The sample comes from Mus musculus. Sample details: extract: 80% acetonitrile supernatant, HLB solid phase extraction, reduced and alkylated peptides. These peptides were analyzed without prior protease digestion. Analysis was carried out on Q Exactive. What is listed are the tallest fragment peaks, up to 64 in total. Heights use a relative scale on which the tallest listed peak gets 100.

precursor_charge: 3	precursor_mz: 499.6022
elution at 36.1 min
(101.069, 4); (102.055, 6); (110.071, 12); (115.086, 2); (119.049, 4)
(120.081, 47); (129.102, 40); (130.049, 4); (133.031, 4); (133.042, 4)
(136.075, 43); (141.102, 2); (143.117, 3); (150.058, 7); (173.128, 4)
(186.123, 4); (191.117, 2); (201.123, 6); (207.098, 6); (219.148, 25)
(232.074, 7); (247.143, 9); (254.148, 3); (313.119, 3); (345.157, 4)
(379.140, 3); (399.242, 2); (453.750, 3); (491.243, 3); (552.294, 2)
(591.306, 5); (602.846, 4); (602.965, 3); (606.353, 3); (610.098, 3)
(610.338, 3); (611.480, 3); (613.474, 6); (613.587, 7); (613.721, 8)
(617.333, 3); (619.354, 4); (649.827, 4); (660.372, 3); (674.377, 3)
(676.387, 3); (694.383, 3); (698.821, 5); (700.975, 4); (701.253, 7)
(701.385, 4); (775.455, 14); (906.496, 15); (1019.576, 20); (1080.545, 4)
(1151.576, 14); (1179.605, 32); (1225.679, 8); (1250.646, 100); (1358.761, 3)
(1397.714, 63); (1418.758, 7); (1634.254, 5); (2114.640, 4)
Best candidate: VFAC[+57.0215]LMGKGMKRV
Confidence: 0.99
Chemical formula: C65H113N19O15S3
Error: +1.5 ppm
Explained intensity: 54%
Backbone bonds with an ion: 6 of 12
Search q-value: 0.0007
Species: Mus musculus
Neutral mass: 1495.785 Da
Stretches of unproven order: G7-V13
Marked peaks: 120.081 (Imm-F) | 133.042 (Imm-C(cam)) | 186.123 (int(GK)) | 219.148 (a2) | 232.074 (int(AC[+57.0215])) | 247.143 (b2) | 345.157 (int(AC[+57.0215]L)) | 379.140 (int(FAC[+57.0215])) | 453.750 (y8++) | 775.455 (y7) | 906.496 (y8) | 1019.576 (y9) | 1179.605 (y10) | 1250.646 (y11) | 1397.714 (y12)